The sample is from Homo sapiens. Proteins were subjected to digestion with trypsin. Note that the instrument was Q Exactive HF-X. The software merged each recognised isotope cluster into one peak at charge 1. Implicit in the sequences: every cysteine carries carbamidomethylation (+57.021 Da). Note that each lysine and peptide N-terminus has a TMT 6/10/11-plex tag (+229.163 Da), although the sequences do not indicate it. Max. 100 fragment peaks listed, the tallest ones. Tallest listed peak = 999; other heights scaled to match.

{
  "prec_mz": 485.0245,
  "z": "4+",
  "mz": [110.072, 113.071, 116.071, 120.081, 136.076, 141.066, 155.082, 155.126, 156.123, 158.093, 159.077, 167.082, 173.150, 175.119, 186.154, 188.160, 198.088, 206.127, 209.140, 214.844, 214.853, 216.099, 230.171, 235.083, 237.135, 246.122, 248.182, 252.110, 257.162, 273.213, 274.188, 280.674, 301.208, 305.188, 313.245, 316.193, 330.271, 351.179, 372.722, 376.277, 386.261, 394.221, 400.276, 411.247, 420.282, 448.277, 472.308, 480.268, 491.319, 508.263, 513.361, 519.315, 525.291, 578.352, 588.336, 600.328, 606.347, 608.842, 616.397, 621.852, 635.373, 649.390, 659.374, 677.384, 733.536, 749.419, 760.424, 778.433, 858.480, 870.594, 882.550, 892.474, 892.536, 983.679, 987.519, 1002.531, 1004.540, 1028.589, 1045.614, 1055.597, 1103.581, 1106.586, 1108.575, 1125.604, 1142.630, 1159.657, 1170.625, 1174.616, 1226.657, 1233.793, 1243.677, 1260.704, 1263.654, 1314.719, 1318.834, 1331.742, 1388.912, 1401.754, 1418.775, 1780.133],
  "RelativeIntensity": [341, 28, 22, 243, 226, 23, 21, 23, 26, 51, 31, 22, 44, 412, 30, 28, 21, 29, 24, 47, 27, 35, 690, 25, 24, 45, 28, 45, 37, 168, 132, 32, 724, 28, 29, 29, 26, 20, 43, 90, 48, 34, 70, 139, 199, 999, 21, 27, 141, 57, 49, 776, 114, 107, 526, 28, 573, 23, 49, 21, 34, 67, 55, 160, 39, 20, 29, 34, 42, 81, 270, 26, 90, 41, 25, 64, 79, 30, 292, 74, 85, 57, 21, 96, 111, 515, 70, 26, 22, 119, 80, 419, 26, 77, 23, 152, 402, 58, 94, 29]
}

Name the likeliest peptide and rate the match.
AFASATNYKNHVR
P(correct): 0.99

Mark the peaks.
175.12: y(1), 274.19: y(2), 411.25: y(3), 206.13: y(3)++, 525.29: y(4), 882.55: y(5), 1045.61: y(6), 1159.66: y(7), 1260.70: y(8), 1331.74: y(9), 1418.78: y(10), 301.21: b(1), 448.28: b(2), 519.32: b(3), 606.35: b(4), 677.38: b(5), 778.43: b(6), 892.47: b(7), 158.09: y(1)-NH3, 257.16: y(2)-NH3, 394.22: y(3)-NH3, 508.26: y(4)-NH3, 1028.59: y(6)-NH3, 1142.63: y(7)-NH3, 1243.68: y(8)-NH3, 621.85: y(8)-H2O++, 1314.72: y(9)-NH3, 1401.75: y(10)-NH3, 659.37: b(5)-H2O, 760.42: b(6)-H2O, 273.21: a(1), 420.28: a(2), 491.32: a(3), 578.35: a(4), 649.39: a(5), 141.07: internal AS-H2O, 159.08: internal AS, 198.09: internal TN-H2O, 209.14: internal HV-CO, 216.10: internal TN, 237.14: internal HV, 252.11: internal NH, 351.18: internal NHV, 472.31: internal KN, 635.37: internal NYK, 749.42: internal NYKN, 110.07: imm H, 120.08: imm F, 136.08: imm Y, 230.17: intact tag

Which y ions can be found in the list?
y1, y2, y3, y4, y5, y6, y7, y8, y9 and y10.

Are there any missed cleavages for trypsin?
Missed sites: 1, after K9.

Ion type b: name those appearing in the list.
b1, b2, b3, b4, b5, b6 and b7.